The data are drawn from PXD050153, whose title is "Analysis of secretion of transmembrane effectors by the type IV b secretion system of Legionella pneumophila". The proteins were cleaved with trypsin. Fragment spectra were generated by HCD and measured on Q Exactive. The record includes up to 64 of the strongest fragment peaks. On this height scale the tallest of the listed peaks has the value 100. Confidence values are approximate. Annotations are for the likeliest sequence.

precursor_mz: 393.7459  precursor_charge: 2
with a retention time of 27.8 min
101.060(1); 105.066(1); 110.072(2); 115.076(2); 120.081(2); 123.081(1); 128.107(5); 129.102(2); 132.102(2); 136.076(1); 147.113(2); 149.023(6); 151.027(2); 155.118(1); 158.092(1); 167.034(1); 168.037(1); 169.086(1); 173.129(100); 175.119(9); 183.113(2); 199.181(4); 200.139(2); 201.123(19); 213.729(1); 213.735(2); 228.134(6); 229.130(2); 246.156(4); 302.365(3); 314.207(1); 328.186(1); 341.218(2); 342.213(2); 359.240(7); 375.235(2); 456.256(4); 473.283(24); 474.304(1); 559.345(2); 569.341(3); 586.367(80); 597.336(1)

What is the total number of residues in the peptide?
7 residues in total.

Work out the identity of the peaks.
175.12 [y1 +R] | 246.16 [y2 +A] | 359.24 [y3 +L] | 473.28 [y4 +N] | 586.37 [y5 +L] | 201.12 [b2 +SI] | 314.21 [b3 +L] | 158.09 [y1-NH3] | 229.13 [y2-NH3] | 342.21 [y3-NH3] | 456.26 [y4-NH3] | 569.34 [y5-NH3] | 183.11 [b2-H2O] | 173.13 [a2] | 200.14 [internal LN-CO] | 228.13 [internal LN] | 341.22 [internal ILN]

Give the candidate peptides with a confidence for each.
{"SILNLAR": 0.99}

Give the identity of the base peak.
The ion a2 accounts for m/z 173.129: the first 2 residues (SI), charge 1+, minus CO.

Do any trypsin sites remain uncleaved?
There are none.